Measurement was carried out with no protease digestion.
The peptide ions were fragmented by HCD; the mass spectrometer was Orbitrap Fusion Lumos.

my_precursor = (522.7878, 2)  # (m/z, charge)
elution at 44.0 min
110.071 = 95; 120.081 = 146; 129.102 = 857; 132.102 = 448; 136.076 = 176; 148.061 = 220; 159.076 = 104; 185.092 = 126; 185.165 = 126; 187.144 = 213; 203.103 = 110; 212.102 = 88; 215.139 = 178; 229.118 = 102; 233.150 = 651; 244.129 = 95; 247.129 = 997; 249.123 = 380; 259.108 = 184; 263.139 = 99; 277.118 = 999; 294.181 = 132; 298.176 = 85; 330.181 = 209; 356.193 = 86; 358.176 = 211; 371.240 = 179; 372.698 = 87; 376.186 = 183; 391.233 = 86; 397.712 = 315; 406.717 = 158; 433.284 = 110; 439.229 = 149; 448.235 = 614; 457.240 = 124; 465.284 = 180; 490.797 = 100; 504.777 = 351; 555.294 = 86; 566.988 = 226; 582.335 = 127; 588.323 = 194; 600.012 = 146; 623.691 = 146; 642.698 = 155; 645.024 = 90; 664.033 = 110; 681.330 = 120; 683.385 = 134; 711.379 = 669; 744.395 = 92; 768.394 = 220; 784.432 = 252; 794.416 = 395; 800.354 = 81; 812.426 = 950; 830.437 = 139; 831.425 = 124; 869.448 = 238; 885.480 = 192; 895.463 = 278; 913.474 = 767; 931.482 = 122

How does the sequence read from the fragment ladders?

With a charge of 2+, the precursor at m/z 522.7878 amounts to 1043.561 Da as a neutral molecule.

y series | from C-terminus | start H2O + H+ (19.018):
y1 132.102: +113.084 = L/I
y2 233.150: +101.048 = T
y? 830.437: +597.287 = residues left unassigned
y? 931.482: +101.045 = T
From the last y ion up to MH+: 113.09 = L/I

From a start of one proton (1.007), the b ions read from the N-terminal end:
b2 215.139: +214.132 = a gap (could be L/I + T, in either order)
b3 371.240: +156.101 = R
b5 582.335: +211.095 = a gap (could be N + P, in either order)
b6 711.379: +129.044 = E
b7 812.426: +101.047 = T
b8 913.474: +101.048 = T
Delta mass, final b ion to full peptide (MH+ minus water): 113.08 = L/I

Reading, N- to C-terminus: LTR[gap 211.095]ETTL (unresolved stretches are given as masses). Mass does not tell L from I, so L stands for either.

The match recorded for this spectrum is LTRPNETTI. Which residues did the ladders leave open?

PN weighs 211.096, for the gap of 211.095.
Peptide mass: 1043.561 Da (calculated).

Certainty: 0.99
Fragment annotation:
- 132.10: y1+
- 185.09: int(TT-H2O)
- 187.14: a2+
- 203.10: int(TT)
- 212.10: int(PN)
- 215.14: b2+
- 233.15: y2+
- 356.19: b6++
- 371.24: b3+
- 397.71: b7-H2O++
- 406.72: b7++
- 448.24: b8-H2O++
- 457.24: b8++
- 582.34: b5+
- 683.39: a6+
- 711.38: b6+
- 784.43: a7+
- 794.42: b7-H2O+
- 812.43: b7+
- 830.44: y7+
- 885.48: a8+
- 895.46: b8-H2O+
- 913.47: b8+
- 931.48: y8+